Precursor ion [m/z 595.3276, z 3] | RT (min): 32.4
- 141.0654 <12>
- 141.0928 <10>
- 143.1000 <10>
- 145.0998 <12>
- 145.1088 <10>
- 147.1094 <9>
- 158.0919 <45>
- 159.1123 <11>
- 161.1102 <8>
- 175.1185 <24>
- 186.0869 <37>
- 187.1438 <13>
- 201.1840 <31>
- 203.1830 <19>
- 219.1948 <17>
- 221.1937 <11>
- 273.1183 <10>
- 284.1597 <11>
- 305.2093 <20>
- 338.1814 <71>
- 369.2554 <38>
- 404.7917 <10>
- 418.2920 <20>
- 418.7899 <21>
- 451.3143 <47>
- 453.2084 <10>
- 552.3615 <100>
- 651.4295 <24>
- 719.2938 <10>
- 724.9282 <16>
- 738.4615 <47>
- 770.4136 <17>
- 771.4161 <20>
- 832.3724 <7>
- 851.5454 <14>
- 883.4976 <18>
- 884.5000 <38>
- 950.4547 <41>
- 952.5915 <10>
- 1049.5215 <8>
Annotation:
552.3615 y2
451.3143 y1
738.4615 y4
158.0919 a2
186.0869 b2
651.4295 y3
305.2093 tag ion
851.5454 y5
273.1183 b3
719.2938 b8
952.5915 y6
832.3724 b9
Peptide call: NASSSTGNITLSVTK[+304.2054]
Estimated confidence: 99%
Not ruled out: none
Modifications: an iTRAQ 8-plex tag on K15
Monoisotopic mass: 1782.9630 Da
Mass error: -1.1 ppm
Matched intensity: 41%
Backbone bonds with an ion: 9 of 14
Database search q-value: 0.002
Observed mass: 1782.961 Da
Order not fixed by the main ion series: N1-A2, S4-N8

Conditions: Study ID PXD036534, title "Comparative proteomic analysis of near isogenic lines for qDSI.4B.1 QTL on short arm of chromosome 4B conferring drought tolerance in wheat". The sample was taken from Triticum aestivum. Recorded for this sample: strain: near-isogenic line pair qDSI.4B.1-8; material: flag leaf; time: 7 days after anthesis; fraction: 8. The digesting enzyme was trypsin. Which instrument? Q Exactive HF.